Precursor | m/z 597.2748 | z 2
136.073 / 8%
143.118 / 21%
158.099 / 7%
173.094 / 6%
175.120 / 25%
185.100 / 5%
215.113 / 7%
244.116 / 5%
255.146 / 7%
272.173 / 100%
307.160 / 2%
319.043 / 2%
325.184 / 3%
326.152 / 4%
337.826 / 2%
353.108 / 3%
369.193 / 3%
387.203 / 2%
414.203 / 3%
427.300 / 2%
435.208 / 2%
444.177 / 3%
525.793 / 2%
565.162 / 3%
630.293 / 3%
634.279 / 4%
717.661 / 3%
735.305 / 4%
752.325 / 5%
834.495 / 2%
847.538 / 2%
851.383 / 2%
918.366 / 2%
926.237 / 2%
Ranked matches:
1. AVDGVYSDDPR [0.99]
PTMs: none; Molecular formula: C50H76N14O20; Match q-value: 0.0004; From protein: Uridylate kinase (pyrH, P59004); Protein positions: 168-178; Species: Corynebacterium glutamicum; Neutral mass: 1192.535 Da; Order not fixed by the main ion series: A1-V5, Y6-D8
Labelled peaks: 143.118 a2, 175.120 y1, 255.146 y2-NH3, 272.173 y2, 369.193 y3-H2O, 387.203 y3, 735.305 y6-NH3, 752.325 y6

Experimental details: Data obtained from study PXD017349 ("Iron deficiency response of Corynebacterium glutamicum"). Taxonomy: Corynebacterium glutamicum ATCC 13032. Cleavage enzyme: trypsin. Recorded on TripleTOF 6600.